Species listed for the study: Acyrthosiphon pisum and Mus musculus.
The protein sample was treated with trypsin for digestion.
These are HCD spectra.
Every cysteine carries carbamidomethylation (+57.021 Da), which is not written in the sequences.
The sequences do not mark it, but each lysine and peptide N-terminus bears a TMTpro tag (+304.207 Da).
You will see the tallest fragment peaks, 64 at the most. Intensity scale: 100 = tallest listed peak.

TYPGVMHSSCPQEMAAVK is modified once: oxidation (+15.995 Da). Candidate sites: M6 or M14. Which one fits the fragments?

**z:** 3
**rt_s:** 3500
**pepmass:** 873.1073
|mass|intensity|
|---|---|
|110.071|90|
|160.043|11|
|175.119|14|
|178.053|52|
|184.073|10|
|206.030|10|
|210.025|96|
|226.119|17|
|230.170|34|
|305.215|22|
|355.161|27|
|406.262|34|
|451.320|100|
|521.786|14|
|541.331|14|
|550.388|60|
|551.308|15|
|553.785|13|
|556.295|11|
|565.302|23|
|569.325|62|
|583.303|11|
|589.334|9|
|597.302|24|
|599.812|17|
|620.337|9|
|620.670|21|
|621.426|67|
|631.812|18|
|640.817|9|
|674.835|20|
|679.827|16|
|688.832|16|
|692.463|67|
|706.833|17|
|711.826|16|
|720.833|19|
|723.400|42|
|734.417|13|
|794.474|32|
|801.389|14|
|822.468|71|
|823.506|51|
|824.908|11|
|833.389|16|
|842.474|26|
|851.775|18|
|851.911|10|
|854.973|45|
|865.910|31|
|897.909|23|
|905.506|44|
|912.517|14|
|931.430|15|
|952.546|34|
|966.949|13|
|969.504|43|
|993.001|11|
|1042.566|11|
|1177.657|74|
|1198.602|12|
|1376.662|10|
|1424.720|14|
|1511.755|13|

ion(s): y5+ at 823.506, b6+ at 969.504 and y8+ at 1177.657 | fits: M6 | does not fit: M14. The peptide is TYPGVM[Oxidation]HSSCPQEMAAVK; the site is M6.

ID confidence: 99%
Ions assigned:
451.320: y1+
110.071: immonium H
1177.657: y8+
822.468: b5+
621.426: y3+
692.463: y4+
569.325: b2+
550.388: y2+
823.506: y5+
905.506: b6-CH4SO+
969.504: b6+
723.400: b4+
406.262: b1+
952.546: y6+
794.474: a5+
355.161: int. PQE
597.302: b8++
897.909: b13++
305.215: cleaved tag
720.833: b10++
631.812: b9-H2O++
851.775: precursor-CH4SO+++
226.119: int. PQ
711.826: b10-H2O++
833.389: b12++
1424.720: y10+
541.331: a2+
1511.755: y11+
553.785: b7++
1042.566: b7-CH4SO+
824.908: y12++
1376.662: b10-CH4SO+
589.334: y8++
640.817: b9++